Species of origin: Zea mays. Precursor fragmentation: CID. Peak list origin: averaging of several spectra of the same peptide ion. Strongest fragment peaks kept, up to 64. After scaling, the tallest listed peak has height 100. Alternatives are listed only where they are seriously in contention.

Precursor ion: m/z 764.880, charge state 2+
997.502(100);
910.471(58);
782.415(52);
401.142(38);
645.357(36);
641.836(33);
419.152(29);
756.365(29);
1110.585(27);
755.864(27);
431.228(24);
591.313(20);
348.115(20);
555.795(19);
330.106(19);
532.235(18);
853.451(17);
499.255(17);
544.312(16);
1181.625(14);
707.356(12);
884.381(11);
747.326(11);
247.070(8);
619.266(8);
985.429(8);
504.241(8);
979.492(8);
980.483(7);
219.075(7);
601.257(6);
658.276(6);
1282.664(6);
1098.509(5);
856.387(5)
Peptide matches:
1. DMTALSGAHTIGQAR - very high
Elemental formula: C62H105N21O22S
Calculated mass: 1527.7464 Da
Bond coverage: 11 of 14
Order taken from the database: G12-R15
Ion assignments:
* 219.075 = a2
* 247.070 = b2
* 330.106 = b3-H2O
* 348.115 = b3
* 401.142 = b4-H2O
* 419.152 = b4
* 431.228 = y4
* 499.255 = y10++
* 504.241 = a5
* 532.235 = b5
* 544.312 = y5
* 555.795 = y11++
* 591.313 = y12++
* 601.257 = b6-H2O
* 619.266 = b6
* 641.836 = y13++
* 645.357 = y6
* 658.276 = b7-H2O
* 707.356 = y14++
* 747.326 = b8
* 755.864 = prec-H2O++
* 756.365 = prec-H2O++ iso1
* 782.415 = y7
* 853.451 = y8
* 856.387 = a9
* 884.381 = b9
* 910.471 = y9
* 979.492 = y10-H2O
* 980.483 = y10-NH3
* 985.429 = b10
* 997.502 = y10
* 1098.509 = b11
* 1110.585 = y11
* 1181.625 = y12
* 1282.664 = y13